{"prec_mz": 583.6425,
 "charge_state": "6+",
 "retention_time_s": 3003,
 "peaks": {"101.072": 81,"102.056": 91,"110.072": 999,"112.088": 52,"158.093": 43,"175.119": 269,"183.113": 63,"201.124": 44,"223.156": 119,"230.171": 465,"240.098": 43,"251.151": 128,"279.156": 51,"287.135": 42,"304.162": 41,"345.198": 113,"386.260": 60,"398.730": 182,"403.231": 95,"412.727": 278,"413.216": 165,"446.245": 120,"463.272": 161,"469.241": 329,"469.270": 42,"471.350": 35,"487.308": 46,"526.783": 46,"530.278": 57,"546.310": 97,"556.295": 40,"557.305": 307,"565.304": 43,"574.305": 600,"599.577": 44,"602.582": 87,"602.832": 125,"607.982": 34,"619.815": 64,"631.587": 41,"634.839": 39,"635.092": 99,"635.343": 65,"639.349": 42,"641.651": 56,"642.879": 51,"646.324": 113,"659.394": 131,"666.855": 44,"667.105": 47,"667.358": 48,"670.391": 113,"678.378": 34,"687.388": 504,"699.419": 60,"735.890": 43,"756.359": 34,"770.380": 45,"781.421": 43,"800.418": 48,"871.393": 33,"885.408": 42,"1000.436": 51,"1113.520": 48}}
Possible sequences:
1. (tmt)-DTQLHLDDALRWQDDLK(tmt)EQLAMVER - 75%
2. another sequence or form - 25%
Neutral mass: 3495.811 Da
Ions assigned: 101.072: Q immonium, 102.056: E immonium, 110.072: H immonium, 112.088: R-NH3 immonium, 158.093: y1-NH3, 175.119: y1, 223.156: int. LH-CO, 230.171: cleaved tag, 251.151: int. LH, 287.135: y2-NH3, 304.162: y2, 345.198: b1, 403.231: y3, 412.727: b5++, 446.245: b2, 469.270: b6++, 471.350: int. LK(tmt), 487.308: int. K(tmt)E, 526.783: b7++, 546.310: a3, 556.295: b3-H2O, 565.304: b12+++, 574.305: b3, 607.982: b13+++, 619.815: b9++, 646.324: b14+++, 659.394: a4, 667.358: b10-H2O++, 687.388: b4

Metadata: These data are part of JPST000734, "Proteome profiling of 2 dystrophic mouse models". Species sampled: Mus musculus. Sample details: strain: C57BL/6 background; material: tibialis anterior muscle; health: mixed: healthy and Duchenne muscular dystrophy models; multiplexed genotypes: wild type, mdx, mdx52 (3 mice each); fraction: IEF fraction 32. Proteolysis was carried out with trypsin. Fragmentation was carried out by HCD, with Q Exactive as the instrument.